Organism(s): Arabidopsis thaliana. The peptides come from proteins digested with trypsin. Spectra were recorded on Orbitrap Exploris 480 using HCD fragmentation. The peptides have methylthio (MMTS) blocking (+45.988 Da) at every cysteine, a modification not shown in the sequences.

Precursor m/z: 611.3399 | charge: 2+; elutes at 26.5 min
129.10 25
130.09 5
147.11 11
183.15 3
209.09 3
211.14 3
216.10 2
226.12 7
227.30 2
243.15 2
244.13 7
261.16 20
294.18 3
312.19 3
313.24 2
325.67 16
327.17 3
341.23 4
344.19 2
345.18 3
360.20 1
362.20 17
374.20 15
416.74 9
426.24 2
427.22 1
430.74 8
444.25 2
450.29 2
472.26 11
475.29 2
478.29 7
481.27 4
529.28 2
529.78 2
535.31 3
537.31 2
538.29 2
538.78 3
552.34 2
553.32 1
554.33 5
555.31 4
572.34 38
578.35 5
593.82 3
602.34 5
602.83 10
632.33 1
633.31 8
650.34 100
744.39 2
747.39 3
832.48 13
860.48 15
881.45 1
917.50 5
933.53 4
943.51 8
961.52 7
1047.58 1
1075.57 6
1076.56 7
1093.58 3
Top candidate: RAIHGDPLTNK
Match confidence: firm
Alternative assignments: none
PTMs: none
Chemical formula: C52H88N18O16
Theoretical neutral mass: 1220.6626 Da
Matched intensity: 88%
Explained peaks:
129.10 25 y1-H2O+
130.09 5 y1-NH3+
147.11 11 y1+
183.15 3 internal PL-CO
209.09 3 unknown
211.14 3 internal PL
216.10 2 internal TN
226.12 7 unknown
227.30 2 unknown
243.15 2 y2-H2O+
244.13 7 y2-NH3+
261.16 20 y2+
294.18 3 internal PLT-H2O
312.19 3 internal PLT
313.24 2 a3+
325.67 16 b6++
327.17 3 unknown
341.23 4 b3+
344.19 2 y3-H2O+
345.18 3 y3-NH3+
360.20 1 unknown
362.20 17 y3+
374.20 15 b7++
416.74 9 unknown
426.24 2 internal PLTN
427.22 1 unknown
430.74 8 b8++
444.25 2 unknown
450.29 2 a4+
472.26 11 b9-H2O++
475.29 2 y4+
478.29 7 b4+
481.27 4 b9++
529.28 2 b10-H2O++
529.78 2 b10-NH3++
535.31 3 b5+
537.31 2 unknown
538.29 2 b10++
538.78 3 b10++ M+1
552.34 2 unknown
553.32 1 unknown
554.33 5 y5-H2O+
555.31 4 y5-NH3+
572.34 38 y5+
578.35 5 unknown
593.82 3 unknown
602.34 5 p-H2O++
602.83 10 p-NH3++
632.33 1 b6-H2O+
633.31 8 b6-NH3+
650.34 100 b6+
744.39 2 y7+
747.39 3 b7+
832.48 13 a8+
860.48 15 b8+
881.45 1 y8+
917.50 5 unknown
933.53 4 a9+
943.51 8 b9-H2O+
961.52 7 b9+
1047.58 1 a10+
1075.57 6 b10+
1076.56 7 unknown
1093.58 3 unknown